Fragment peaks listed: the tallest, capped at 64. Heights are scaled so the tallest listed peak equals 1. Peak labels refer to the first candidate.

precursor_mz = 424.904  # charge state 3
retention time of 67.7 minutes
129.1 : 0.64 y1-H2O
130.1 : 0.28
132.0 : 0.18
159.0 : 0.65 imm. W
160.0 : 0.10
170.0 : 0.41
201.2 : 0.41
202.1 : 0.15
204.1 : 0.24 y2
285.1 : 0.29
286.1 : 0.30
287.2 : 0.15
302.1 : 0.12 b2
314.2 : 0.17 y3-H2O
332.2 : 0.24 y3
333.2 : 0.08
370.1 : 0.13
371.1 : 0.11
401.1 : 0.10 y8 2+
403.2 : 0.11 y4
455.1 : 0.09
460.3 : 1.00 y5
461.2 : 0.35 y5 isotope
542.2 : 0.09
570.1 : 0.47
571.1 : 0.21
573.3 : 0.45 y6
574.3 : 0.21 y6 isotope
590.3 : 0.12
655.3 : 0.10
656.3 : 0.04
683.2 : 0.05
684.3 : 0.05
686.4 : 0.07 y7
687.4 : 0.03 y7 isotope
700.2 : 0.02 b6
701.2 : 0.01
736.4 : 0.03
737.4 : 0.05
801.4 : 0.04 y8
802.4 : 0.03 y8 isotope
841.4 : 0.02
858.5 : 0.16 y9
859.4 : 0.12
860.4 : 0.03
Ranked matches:
1. WDLGDILGAKGK, very high, 99%
Modified residues: none
Monoisotopic mass: 1271.6874 Da
Intensity explained: 53%
Precursor neutral mass: 1271.690 Da

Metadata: Proteins were proteolysed with trypsin. Spectra from Orbitrap Fusion, fragmentation method HCD. Fragment tolerance: 0.5 m/z.